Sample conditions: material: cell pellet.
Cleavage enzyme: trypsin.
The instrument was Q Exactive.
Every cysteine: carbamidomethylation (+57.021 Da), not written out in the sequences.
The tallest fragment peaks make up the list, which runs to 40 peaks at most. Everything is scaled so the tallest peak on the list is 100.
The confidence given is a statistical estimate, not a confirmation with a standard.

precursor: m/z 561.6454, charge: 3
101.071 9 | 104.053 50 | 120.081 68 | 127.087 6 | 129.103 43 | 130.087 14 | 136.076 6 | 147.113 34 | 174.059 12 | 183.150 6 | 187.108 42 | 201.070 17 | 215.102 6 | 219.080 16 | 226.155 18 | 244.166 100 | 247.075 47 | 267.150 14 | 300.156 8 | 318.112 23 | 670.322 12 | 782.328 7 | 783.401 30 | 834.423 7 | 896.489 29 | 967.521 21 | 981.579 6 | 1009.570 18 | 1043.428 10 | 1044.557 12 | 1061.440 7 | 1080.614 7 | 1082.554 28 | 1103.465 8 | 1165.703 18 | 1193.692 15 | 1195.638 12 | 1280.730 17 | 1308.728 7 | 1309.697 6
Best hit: MDALITERPADLLPK
Posterior probability: 0.90
Molecular formula: C74H127N19O23S
Theoretical neutral mass: 1681.9073 Da
Share of listed intensity explained: 43%
Cleavages seen: 4 of 14
Source protein: Oxaloacetate decarboxylase alpha chain (oadA, A0A0B7GW12)
Observed mass: 1681.914 Da
Order not shown by the fragments: M1-D2, L4-L13
Fragment ions:
* 147.11 = y1
* 244.17 = y2
* 247.08 = b2
* 318.11 = b3
* 129.10 = y1-H2O
* 130.09 = y1-NH3
* 226.16 = y2-H2O
* 219.08 = a2
* 300.16 = int. DAL
* 104.05 = imm M